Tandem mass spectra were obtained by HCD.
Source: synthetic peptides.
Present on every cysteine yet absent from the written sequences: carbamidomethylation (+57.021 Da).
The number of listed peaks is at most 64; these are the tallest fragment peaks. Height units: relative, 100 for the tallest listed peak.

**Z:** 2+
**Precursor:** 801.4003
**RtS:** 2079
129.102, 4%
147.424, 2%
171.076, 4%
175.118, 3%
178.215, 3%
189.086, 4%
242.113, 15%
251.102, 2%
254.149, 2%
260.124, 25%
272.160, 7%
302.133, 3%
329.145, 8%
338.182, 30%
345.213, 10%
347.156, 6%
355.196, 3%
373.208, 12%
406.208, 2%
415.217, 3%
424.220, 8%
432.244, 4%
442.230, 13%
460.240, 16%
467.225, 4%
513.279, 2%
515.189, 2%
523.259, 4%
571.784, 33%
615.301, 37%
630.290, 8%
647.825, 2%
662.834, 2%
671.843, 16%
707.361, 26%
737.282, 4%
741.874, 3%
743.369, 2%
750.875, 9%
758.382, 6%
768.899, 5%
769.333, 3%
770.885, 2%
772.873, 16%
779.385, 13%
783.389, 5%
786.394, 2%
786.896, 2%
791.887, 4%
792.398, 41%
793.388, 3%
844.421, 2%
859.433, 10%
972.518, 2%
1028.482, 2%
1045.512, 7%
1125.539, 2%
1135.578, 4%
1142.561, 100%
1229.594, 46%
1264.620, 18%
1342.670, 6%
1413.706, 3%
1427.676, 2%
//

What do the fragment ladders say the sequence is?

Precursor (2+) at m/z 801.4003: neutral mass 1600.786 Da.

y ladder from the C-terminus, baseline water + proton = 19.018:
y1 175.118: +156.100 = R
y2 338.182: +163.064 = Y
y3 467.225: +129.043 = E
y4 630.290: +163.065 = Y
y5 758.382: +128.092 = K
y6 859.433: +101.051 = T
y7 1045.512: +186.079 = W
y8 1142.561: +97.049 = P
y9 1229.594: +87.033 = S
y10 1342.670: +113.076 = L/I
y11 1413.706: +71.036 = A
From: last y ion; to: whole peptide (MH+); difference: 188.09 = a gap that could be S + T

b ladder from the N-terminus, baseline proton = 1.007:
b2 189.086: +188.079 = a gap that could be G + M, or S + T
b3 260.124: +71.038 = A
b4 373.208: +113.084 = L/I
b5 460.240: +87.032 = S
b7 743.369: +283.129 = a gap that could be P + W
b8 844.421: +101.052 = T
b9 972.518: +128.097 = K
b10 1135.578: +163.060 = Y
b11 1264.620: +129.042 = E
b12 1427.676: +163.056 = Y
Between the last b ion and the whole peptide (MH+ - H2O): 156.11 = R

These steps get as far as [gap 188.079]ALSPWTKYEYR, leaving the gaps open. Each L may be isoleucine.

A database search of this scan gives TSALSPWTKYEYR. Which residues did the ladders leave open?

TS weighs 188.080, for the gap of 188.079.
Calculated mass 1600.789 Da; observed 1600.786 Da.

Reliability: secure
Fragment matches: 171.076 (b2-H2O); 175.118 (y1); 189.086 (b2); 242.113 (b3-H2O); 254.149 (int(SAL-H2O)); 260.124 (b3); 272.160 (int(SAL)); 338.182 (y2); 345.213 (a4); 355.196 (b4-H2O); 373.208 (b4); 432.244 (a5); 442.230 (b5-H2O); 460.240 (b5); 467.225 (y3); 513.279 (int(PWTK)); 523.259 (y7++); 571.784 (y8++); 615.301 (y9++); 630.290 (y4); 662.834 (y10-H2O++); 671.843 (y10++); 707.361 (y11++); 741.874 (y12-H2O++); 743.369 (b7); 750.875 (y12++); 758.382 (y5); 792.398 (prec-H2O++); 844.421 (b8); 859.433 (y6); 972.518 (b9); 1028.482 (y7-NH3); 1045.512 (y7); 1125.539 (y8-NH3); 1135.578 (b10); 1142.561 (y8); 1229.594 (y9); 1264.620 (b11); 1342.670 (y10); 1413.706 (y11); 1427.676 (b12)